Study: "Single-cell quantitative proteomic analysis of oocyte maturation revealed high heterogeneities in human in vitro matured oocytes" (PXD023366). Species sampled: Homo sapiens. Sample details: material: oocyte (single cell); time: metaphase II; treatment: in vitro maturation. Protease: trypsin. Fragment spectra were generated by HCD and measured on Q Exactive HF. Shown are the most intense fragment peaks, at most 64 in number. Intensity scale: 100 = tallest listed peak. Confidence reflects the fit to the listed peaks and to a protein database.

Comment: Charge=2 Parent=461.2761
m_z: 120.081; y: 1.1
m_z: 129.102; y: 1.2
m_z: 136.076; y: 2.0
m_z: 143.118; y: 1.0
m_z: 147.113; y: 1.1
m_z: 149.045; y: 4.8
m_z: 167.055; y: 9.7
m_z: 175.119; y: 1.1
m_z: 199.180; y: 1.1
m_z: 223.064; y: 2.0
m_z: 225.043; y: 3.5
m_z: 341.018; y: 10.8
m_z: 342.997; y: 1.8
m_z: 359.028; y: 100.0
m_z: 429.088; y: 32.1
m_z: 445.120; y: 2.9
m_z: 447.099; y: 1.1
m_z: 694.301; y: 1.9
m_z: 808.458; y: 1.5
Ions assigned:
ion	m/z
y1	147.113
y7	808.458
y1-H2O	129.102
a2	143.118
imm. Y	136.076
Call: IGIYQSLK
Match probability: 0.90
Elemental formula: C43H72N10O12
Precursor mass error: +4.9 ppm
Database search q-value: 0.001
Protein match: Brain mitochondrial carrier protein 1 (SLC25A14, O95258)
Species: Homo sapiens
Measured neutral mass: 920.538 Da
Order taken from the database: G2-L7